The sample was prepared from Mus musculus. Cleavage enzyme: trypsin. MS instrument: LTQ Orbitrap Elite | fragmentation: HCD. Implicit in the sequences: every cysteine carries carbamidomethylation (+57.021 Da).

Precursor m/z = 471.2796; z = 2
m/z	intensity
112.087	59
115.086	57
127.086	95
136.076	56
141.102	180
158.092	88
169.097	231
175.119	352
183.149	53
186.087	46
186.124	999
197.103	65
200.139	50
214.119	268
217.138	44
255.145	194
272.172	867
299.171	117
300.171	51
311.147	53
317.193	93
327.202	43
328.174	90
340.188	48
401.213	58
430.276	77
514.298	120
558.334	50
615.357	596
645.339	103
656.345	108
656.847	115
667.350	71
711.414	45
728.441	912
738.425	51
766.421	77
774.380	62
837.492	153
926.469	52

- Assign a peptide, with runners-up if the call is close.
  NVLGQLAAR
How sure: high, 99%
Close rivals: none found

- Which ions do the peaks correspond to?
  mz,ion
186.12,a_2
728.44,y_7
615.36,y_6
175.12,y_1
214.12,b_2
299.17,int(LGQ)
317.19,y_3
158.09,y_1-17
430.28,y_4
112.09,immonium R-17
558.33,y_5
186.09,int(GQ)
711.41,y_7-17
327.20,b_3
Likely also present: VNGRPLEMIEPR (3+), giving y_2 272.17, y_3 401.21, y_4 514.30, y_5 645.34, b_7 766.42, y_6 774.38